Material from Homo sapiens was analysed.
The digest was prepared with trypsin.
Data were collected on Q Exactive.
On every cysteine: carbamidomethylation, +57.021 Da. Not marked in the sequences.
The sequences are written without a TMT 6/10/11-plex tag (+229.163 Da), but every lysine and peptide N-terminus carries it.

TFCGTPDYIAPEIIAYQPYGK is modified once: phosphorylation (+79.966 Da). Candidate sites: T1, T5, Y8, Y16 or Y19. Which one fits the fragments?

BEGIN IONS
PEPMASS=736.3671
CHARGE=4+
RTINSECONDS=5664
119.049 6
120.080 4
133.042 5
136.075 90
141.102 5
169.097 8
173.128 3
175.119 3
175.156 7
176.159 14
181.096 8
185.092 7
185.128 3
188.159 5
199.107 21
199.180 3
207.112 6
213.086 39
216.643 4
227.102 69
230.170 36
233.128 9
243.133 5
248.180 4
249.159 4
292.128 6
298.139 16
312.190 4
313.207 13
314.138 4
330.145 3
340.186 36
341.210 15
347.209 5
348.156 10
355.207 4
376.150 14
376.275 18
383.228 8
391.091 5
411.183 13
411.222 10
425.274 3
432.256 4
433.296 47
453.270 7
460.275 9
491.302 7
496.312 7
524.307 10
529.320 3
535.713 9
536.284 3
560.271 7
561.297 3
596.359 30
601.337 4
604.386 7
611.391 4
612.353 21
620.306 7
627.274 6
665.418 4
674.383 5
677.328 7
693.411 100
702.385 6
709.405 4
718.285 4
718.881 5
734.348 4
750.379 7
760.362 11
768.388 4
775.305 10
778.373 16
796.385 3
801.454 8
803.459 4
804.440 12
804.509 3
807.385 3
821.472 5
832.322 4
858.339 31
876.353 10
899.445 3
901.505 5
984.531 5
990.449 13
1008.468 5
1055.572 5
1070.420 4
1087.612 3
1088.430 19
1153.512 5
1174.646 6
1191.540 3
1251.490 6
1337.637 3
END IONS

T[+79.9663]FCGTPDYIAPEIIAYQPYGK, modified at T1. Supporting ion data: b1 at 411.183, b3 at 718.285 and b4 at 775.305. Fit: T1, not T5. Fits T1, not Y8: b1 at 411.183, b4 at 775.305 and b7 at 1088.430. A fit to b1 at 411.183, b4 at 775.305 and b7 at 1088.430 is obtained with T1 and not with Y16.

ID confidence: 99%
Interpreted peaks: 120.080: immonium F, 133.042: immonium C(cam), 136.075: immonium Y, 141.102: int AP-CO, 169.097: int AP, 181.096: int TP-H2O, 185.092: int PD-CO, 185.128: int IA, 199.107: int TP, 213.086: int PD, 227.102: int PE, 230.170: intact tag, 243.133: int EI, 292.128: int YQ, 298.139: int APE, 340.186: int PEI, 347.209: y4++, 376.150: int PDY, 376.275: y1, 411.183: b1, 411.222: int IAPE, 433.296: y2, 453.270: int PEII, 460.275: b2-H3PO4, 524.307: int PEIIA, 560.271: int PDYIA, 596.359: y3, 620.306: b3-H3PO4, 677.328: b4-H3PO4, 693.411: y4, 718.285: b3, 775.305: b4, 778.373: b5-H3PO4, 804.440: y5-NH3, 821.472: y5, 858.339: b5-H2O, 876.353: b5, 984.531: y6, 990.449: b7-H3PO4, 1055.572: y7, 1070.420: b7-H2O, 1088.430: b7, 1153.512: b8-H3PO4, 1251.490: b8, 1337.637: b10-H3PO4